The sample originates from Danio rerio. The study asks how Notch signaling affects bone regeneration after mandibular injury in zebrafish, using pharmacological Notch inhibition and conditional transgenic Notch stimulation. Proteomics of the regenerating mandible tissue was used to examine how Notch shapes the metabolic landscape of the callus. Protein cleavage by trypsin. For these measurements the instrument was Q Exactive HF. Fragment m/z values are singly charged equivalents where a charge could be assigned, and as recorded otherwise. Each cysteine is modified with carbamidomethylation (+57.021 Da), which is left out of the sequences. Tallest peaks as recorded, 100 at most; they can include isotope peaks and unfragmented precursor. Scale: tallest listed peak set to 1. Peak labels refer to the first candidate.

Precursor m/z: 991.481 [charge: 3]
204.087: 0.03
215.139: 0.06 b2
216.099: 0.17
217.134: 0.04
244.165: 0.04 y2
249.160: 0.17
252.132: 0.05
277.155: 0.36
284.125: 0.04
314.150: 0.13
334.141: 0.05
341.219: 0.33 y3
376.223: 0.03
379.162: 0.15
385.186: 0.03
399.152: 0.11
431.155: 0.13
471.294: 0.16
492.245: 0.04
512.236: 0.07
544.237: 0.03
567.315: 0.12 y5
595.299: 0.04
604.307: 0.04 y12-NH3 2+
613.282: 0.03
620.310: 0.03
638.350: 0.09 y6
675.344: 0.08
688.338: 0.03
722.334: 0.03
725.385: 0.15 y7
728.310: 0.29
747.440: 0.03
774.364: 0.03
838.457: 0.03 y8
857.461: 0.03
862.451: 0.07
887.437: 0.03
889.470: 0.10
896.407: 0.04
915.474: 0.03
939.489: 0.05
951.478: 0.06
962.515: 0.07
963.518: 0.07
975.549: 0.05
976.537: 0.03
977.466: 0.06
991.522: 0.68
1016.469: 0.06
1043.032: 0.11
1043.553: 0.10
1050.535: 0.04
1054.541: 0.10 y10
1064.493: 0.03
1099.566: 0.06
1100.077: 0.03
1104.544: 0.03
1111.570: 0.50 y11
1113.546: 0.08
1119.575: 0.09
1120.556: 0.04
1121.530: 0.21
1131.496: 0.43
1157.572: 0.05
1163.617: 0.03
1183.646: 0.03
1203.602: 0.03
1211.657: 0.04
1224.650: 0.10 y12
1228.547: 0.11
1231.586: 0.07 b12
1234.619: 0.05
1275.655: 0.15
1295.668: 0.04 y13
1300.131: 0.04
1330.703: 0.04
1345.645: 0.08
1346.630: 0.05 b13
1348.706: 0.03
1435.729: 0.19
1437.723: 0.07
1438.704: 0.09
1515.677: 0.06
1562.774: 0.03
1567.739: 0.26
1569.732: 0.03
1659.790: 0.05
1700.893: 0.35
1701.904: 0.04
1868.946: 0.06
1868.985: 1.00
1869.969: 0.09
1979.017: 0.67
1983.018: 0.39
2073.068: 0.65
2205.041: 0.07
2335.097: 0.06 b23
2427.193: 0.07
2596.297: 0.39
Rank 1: TIPPGPPQ[+0.9840]TPDEDPFSALGDTLSAPEPPK 55% or anything else 45%
Precursor neutral mass: 2971.421 Da